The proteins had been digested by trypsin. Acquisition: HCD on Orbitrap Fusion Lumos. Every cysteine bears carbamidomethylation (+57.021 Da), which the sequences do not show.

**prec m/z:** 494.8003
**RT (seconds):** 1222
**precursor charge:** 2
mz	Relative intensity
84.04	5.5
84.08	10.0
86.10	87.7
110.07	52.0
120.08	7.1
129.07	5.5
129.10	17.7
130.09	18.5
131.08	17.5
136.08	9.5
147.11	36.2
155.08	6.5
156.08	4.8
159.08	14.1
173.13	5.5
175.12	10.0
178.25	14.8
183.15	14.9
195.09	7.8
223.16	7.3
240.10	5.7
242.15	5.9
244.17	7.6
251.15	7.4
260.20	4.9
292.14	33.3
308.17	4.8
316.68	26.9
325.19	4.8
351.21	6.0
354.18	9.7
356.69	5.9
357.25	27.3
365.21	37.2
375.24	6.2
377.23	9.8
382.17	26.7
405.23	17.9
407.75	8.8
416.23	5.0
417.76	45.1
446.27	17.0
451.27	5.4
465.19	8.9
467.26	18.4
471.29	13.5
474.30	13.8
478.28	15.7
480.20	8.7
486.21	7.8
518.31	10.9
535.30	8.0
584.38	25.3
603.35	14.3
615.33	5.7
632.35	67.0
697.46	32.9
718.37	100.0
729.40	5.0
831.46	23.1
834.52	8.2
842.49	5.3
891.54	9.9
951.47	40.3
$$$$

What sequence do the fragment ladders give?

The neutral mass calculated from the precursor m/z 494.8003 and charge 2+ is 987.586 Da.

Start at 19.018 (water plus a proton) and follow the y series from the C-terminus:
y1 147.11: +128.09 = K
y2 260.20: +113.09 = L/I
y3 357.25: +97.05 = P
y4 471.29: +114.04 = N
y5 584.38: +113.09 = L/I
y6 697.46: +113.08 = L/I
y7 834.52: +137.06 = H
y8 891.54: +57.02 = G
What remains between the final y ion and the whole peptide (MH+)? 97.05 = P

Take a proton (1.007) as the start and read the b series from the N-terminus:
b2 155.08: +154.07 = maybe G + P; order not shown
b3 292.14: +137.06 = H
b4 405.23: +113.09 = L/I
b5 518.31: +113.08 = L/I
b6 632.35: +114.04 = N
b7 729.40: +97.05 = P
b8 842.49: +113.09 = L/I
Delta mass, final b ion to full peptide (MH+ minus water): 128.09 = K

The peptide PGHIINPIK is the match, with a theoretical mass of 987.587 Da. The masses do not tell L from I, so that choice is not read from the ladders.

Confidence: almost certain, 99%
Fragment ions: {"y1": 147.11, "y2": 260.20, "y3": 357.25, "y4": 471.29, "y5": 584.38, "y6": 697.46, "y7": 834.52, "y7^2+": 417.76, "y8": 891.54, "y8^2+": 446.27, "b2": 155.08, "b3": 292.14, "b4": 405.23, "b5": 518.31, "b6": 632.35, "b6^2+": 316.68, "b7": 729.40, "b7^2+": 365.21, "b8": 842.49, "y1-18": 129.10, "y1-17": 130.09, "b6-17": 615.33, "b6-17^2+": 308.17, "b7-17^2+": 356.69, "a4": 377.23, "int. GH": 195.09, "int. HI-28": 223.16, "int. HI": 251.15, "int. INP": 325.19, "int. HIIN": 478.28, "immonium K-17": 84.08, "immonium L/I": 86.10, "immonium H": 110.07}